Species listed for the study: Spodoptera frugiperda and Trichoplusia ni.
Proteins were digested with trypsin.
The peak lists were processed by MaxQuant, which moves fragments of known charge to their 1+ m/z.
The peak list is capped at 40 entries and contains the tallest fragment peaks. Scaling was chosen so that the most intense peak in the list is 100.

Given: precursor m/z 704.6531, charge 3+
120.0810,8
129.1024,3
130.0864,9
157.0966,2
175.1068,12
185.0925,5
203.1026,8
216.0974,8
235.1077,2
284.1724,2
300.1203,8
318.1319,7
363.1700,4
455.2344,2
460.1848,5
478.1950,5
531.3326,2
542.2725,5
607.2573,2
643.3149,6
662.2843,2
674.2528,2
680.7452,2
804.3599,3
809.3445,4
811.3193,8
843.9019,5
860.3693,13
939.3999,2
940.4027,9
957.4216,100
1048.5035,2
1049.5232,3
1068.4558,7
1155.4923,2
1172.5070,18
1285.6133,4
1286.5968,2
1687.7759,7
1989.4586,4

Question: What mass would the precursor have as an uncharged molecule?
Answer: That works out to 2110.937 Da: (m/z − 1.00728) × 3.

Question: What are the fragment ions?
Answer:
m/z 120.0810: F immonium
m/z 129.1024: y1-H2O
m/z 130.0864: y1-NH3
m/z 175.1068: a2
m/z 185.0925: b2-H2O
m/z 203.1026: b2
m/z 216.0974: internal NT
m/z 284.1724: y2
m/z 300.1203: b3-H2O
m/z 318.1319: b3
m/z 455.2344: y4
m/z 478.1950: internal TDFN
m/z 542.2725: y5
m/z 643.3149: y6
m/z 662.2843: b6-H2O
m/z 809.3445: b7-H2O
m/z 860.3693: y8
m/z 939.3999: y9-H2O
m/z 940.4027: y9-NH3
m/z 957.4216: y9
m/z 1068.4558: y10-NH3
m/z 1155.4923: y11-NH3
m/z 1172.5070: y11
m/z 1285.6133: y12

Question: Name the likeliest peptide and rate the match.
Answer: TTDFNTFLSQPGC[Carbamidomethyl]TSGNHK [0.99]

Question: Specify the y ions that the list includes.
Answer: y2, y4, y5, y6, y8, y9, y11 and y12.